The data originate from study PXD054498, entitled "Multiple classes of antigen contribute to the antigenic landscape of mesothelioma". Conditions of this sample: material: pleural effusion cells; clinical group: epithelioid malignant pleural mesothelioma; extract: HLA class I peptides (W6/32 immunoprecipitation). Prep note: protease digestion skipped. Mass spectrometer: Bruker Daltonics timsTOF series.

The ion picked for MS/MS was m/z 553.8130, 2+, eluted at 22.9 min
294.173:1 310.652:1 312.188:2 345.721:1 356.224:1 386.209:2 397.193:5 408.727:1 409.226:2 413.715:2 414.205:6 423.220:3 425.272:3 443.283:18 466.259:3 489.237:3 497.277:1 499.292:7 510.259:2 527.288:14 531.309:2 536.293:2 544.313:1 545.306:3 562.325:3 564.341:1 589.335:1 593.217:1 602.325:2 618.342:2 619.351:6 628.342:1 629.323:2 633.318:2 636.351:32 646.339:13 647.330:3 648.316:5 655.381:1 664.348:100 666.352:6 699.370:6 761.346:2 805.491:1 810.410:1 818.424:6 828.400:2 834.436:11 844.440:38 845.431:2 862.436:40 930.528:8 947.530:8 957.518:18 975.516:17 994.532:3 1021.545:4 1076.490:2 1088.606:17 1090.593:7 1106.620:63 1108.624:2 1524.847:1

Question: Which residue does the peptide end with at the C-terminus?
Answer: The residue is leucine or isoleucine (L/I).

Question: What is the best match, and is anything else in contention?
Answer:
1) QRELHPTLL [near certain]

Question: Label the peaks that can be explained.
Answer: 443.283 [y4], 414.205 [b3], 527.288 [b4], 664.348 [b5], 862.436 [b7], 975.516 [b8], 425.272 [y4-H2O], 562.325 [y5-H2O], 510.259 [b4-NH3], 646.339 [b5-H2O], 647.330 [b5-NH3], 844.440 [b7-H2O], 845.431 [b7-NH3], 423.220 [b7-NH3^2+], 957.518 [b8-H2O], 386.209 [a3], 499.292 [a4], 636.351 [a5], 947.530 [a8], 545.306 [precursor-NH3^2+], 1106.620 [precursor], 294.173 [internal PTL-H2O], 312.188 [internal PTL], 536.293 [internal RELH]

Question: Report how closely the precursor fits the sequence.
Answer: Using the theoretical m/z of 553.8195, one obtains an error of -11.7 ppm.

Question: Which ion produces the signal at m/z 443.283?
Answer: That's y4 at m/z 443.283, in other words the last 4 residues (PTLL), charge 1+.

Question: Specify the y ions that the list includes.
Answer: y4.

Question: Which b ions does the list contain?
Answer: b3, b4, b5, b7 and b8.